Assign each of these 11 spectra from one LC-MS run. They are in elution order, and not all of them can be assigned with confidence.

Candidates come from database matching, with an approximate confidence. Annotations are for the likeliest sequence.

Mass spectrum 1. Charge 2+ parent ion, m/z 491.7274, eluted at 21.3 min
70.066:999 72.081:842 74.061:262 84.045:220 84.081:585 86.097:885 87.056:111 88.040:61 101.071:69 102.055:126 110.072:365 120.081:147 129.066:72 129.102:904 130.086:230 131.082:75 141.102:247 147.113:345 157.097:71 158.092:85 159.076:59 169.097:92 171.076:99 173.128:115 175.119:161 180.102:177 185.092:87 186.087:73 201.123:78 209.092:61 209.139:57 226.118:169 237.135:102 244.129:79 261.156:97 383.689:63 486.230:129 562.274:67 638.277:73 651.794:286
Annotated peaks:
147.113	y1
261.156	y2
638.277	y5
383.689	y6++
129.102	y1-H2O
130.086	y1-NH3
244.129	y2-NH3
74.061	a1
84.081	K-NH3 immonium
87.056	N immonium
88.040	D immonium
120.081	F immonium
Assignment: TDKDDFNK, 80%; else anything else, 20%

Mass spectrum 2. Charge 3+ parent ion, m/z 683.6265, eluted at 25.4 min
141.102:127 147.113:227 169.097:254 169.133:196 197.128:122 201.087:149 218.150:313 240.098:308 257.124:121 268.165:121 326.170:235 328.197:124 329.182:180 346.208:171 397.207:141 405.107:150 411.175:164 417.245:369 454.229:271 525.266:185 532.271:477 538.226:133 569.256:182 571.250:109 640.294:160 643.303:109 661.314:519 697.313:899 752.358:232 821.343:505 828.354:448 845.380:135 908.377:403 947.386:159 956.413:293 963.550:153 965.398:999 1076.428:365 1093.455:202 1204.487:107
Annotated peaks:
147.113	y1
218.150	y2
346.208	y3
417.245	y4
532.271	y5
661.314	y6
821.343	y7
411.175	y7++
908.377	y8
965.398	y9
1093.455	y10
169.097	b2
268.165	b3
397.207	b4
525.266	b5
640.294	b6
697.313	b7
828.354	b8
956.413	b9
328.197	y3-H2O
329.182	y3-NH3
643.303	y6-H2O
947.386	y9-H2O
1076.428	y10-NH3
538.226	y10-H2O++
1204.487	y11-NH3
141.102	a2
169.133	int(PV-CO)
197.128	int(PV)
257.124	int(QQ)
326.170	int(PVE)
405.107	int(C[Carbamidomethyl]ED)
454.229	int(PVEQ)
569.256	int(PVEQD)
Assignment: APVEQDGMQQGSC[Carbamidomethyl]EDAQAK, 99%
Explained intensity: 90%; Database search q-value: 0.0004; Protein: Fetuin B (LOC115591718, A0A671VS13); Protein's organism: Sparus aurata

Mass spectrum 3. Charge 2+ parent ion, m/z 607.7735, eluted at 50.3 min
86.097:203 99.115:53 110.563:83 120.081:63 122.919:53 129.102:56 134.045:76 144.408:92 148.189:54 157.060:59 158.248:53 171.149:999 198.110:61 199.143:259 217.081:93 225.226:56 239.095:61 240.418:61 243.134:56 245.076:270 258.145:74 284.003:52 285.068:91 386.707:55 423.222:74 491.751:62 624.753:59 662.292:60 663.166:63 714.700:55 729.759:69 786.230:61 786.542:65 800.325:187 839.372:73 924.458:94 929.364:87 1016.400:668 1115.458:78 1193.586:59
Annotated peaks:
134.045	y1
285.068	y2
800.325	y7
929.364	y8
1016.400	y9
1115.458	y10
199.143	b2
171.149	a2
217.081	int(SE)
86.097	L/I immonium
Assignment: VVSESSEVIED with a sodium ion in place of a proton (+21.982 Da) (unlocalised), 90%

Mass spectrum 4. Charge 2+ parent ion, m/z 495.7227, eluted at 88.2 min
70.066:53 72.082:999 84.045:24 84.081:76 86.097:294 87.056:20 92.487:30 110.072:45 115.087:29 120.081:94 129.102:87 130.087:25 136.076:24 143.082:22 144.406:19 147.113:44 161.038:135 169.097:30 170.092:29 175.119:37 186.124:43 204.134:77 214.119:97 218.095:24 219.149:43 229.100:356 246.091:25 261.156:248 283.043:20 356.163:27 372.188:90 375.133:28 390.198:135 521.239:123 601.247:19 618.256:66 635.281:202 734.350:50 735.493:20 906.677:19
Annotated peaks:
147.113	y1
204.134	y2
261.156	y3
390.198	y4
521.239	y5
635.281	y6
734.350	y7
356.163	b3
601.247	b5
129.102	y1-H2O
130.087	y1-NH3
186.124	y2-H2O
372.188	y4-H2O
618.256	y6-NH3
229.100	a2
214.119	int(VN)
218.095	int(NM-CO)
246.091	int(NM)
375.133	int(NME)
72.082	V immonium
84.045	E-H2O immonium
84.081	K-NH3 immonium
86.097	L/I immonium
87.056	N immonium
Assignment: C[Pyro-carbamidomethyl]IVNMEGGK, 75%; else anything else, 25%

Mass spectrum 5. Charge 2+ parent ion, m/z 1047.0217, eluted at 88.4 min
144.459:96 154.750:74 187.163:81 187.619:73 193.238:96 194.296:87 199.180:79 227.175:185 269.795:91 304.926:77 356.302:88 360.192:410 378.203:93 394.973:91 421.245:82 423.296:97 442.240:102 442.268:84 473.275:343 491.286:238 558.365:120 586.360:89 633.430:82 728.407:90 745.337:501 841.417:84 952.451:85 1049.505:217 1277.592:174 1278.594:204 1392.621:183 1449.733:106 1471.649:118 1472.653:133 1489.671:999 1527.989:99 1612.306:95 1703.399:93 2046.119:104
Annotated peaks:
952.451	y9
1049.505	y10
1277.592	y13
1392.621	y14
1489.671	y15
745.337	y15++
227.175	b2
491.286	b4
1471.649	y15-H2O
1472.653	y15-NH3
473.275	b4-H2O
586.360	b5-H2O
199.180	a2
360.192	int(LYT-H2O)
378.203	int(LYT)
1278.594	y13 isotope
Assignment: ILYTIPN[Deamidated]GGNPTGASMTTQR, 85%; else anything else, 15%
Explained intensity: 66%; Protein: Kynurenine/alpha-aminoadipate aminotransferase, mitochondrial (AADAT, A0A671W152); Protein's organism: Sparus aurata

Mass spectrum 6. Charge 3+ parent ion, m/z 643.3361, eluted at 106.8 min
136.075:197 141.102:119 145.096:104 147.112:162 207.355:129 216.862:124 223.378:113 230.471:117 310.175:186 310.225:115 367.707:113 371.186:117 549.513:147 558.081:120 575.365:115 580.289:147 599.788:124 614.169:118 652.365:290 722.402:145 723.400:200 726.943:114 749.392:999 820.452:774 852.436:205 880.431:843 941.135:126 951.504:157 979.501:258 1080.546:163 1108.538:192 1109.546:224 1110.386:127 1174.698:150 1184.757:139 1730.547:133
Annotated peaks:
147.112	y1
310.175	y2
652.365	y5
723.400	y6
820.452	y7
749.392	b7
880.431	b8
979.501	b9
1108.538	b10
852.436	a8
951.504	a9
1080.546	a10
136.075	Y immonium
1109.546	b10 isotope
Assignment: VN[Ammonia-loss]GRPLEMVEPATLQYK, 65%; else anything else, 35%

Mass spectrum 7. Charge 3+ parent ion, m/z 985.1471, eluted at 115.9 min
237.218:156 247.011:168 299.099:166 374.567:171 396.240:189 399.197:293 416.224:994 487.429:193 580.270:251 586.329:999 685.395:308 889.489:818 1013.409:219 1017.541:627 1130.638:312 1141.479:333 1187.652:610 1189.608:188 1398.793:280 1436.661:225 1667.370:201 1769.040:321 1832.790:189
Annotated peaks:
416.224	y4
586.329	y6
685.395	y7
889.489	y9
1017.541	y10
1130.638	y11
1187.652	y12
1013.409	b12
1141.479	b14
399.197	y4-NH3
Assignment: GSSGESGPP[Oxidation]GPSGAP[Oxidation]GTSGPLGLQGFVGLP[Oxidation]GAR, 30%; else anything else, 70%

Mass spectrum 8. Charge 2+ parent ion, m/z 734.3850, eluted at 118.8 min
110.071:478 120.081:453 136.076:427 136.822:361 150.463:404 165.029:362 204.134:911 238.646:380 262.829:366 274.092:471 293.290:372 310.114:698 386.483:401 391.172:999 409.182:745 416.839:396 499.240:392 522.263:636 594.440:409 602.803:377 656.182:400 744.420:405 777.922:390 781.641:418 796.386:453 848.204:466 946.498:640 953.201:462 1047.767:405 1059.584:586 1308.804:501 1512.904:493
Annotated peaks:
204.134	y2
744.420	y8
946.498	y10
1059.584	y11
310.114	b3
409.182	b4
522.263	b5
391.172	b4-H2O
110.071	H immonium
Assignment: [Formyl]-HGSVIMAAVGEAIGK, 40%; else anything else, 60%

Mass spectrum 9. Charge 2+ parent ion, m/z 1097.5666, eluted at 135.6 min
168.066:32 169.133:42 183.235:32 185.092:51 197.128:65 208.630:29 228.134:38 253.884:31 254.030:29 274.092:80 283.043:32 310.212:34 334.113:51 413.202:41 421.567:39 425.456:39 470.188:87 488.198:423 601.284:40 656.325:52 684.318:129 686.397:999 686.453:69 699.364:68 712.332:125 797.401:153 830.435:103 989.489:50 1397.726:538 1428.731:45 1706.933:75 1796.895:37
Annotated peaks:
686.397	y6
989.489	y9
1397.726	y13
699.364	y13++
1706.933	y16
185.092	b2
488.198	b5
684.318	b7
797.401	b8
470.188	b5-H2O
656.325	a7
169.133	int(PV-CO)
197.128	int(PV)
310.212	int(PVI)
413.202	int(TDPV)
Assignment: PSSTDPVIPPITMGDPPIGFR, 90%
Explained intensity: 77%; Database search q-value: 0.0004; Protein: Pyruvate carboxylase (PC, A0A671YZ76); Protein's organism: Sparus aurata

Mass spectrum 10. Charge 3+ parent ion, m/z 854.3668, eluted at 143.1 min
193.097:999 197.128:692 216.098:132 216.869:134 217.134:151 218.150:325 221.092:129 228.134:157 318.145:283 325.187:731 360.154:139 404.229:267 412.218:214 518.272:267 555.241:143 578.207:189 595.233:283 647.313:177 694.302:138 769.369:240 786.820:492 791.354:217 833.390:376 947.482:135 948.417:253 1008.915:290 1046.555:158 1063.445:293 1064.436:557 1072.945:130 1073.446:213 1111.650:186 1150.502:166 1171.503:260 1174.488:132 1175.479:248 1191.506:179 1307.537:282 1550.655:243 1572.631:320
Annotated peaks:
218.150	y2
404.229	y3
518.272	y4
647.313	y5
833.390	y6
948.417	y7
1063.445	y8
1191.506	y9
1550.655	y12
1008.915	y16++
1072.945	y17++
221.092	b2
318.145	b3
1174.488	y9-NH3
1064.436	y17-NH3++
193.097	a2
197.128	int(PV)
216.098	int(QS)
228.134	int(VQ)
325.187	int(PVQ)
360.154	int(PFD)
412.218	int(PVQS)
1073.446	y17++ isotope
Assignment: GYPVQSIEDPFDQDDWENWAK and a sodium ion in place of a proton (+21.982 Da), position not fixed by the fragments, 90%
Protein: Beta-enolase (ENO3, A0A671TZ14); Protein's organism: Sparus aurata

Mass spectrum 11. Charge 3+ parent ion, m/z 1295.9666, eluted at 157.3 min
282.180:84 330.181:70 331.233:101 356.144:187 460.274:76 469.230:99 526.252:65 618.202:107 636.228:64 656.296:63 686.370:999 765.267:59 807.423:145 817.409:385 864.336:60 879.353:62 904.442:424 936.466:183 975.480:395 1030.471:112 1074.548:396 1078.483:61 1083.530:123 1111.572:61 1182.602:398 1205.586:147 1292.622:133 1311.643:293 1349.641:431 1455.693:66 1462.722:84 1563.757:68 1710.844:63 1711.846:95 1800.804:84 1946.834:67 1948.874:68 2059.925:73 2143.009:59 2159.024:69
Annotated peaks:
331.233	y3
460.274	y4
686.370	y6
817.409	y7
904.442	y8
975.480	y9
1074.548	y10
282.180	b3
807.423	b8
936.466	b9
1083.530	b10
1182.602	b11
1311.643	b12
1455.693	b14
2159.024	b21
356.144	int(PEE)
469.230	int(PEEI)
526.252	int(PADLE)
Assignment: APLPADLEEFVEGSGDDGFIVFTLGSM[Oxidation]VASMPEEIAK with an M+1 precursor, 75%; else APLP[Oxidation]ADLEEFVEGSGDDGFIVFTLGSMVASMPEEIAK with an M+1 precursor, 15%
The site of the modification is ambiguous.
Protein: UDP-glucuronosyltransferase (UGT1A1, A0A671XNX3); Protein's organism: Sparus aurata

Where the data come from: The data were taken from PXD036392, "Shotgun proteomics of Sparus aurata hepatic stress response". In terms of species, the sample is from Sparus aurata. Conditions of this sample: material: liver; trial: overcrowding; time: 54 days. Digestion: trypsin. The spectra were recorded on Q Exactive.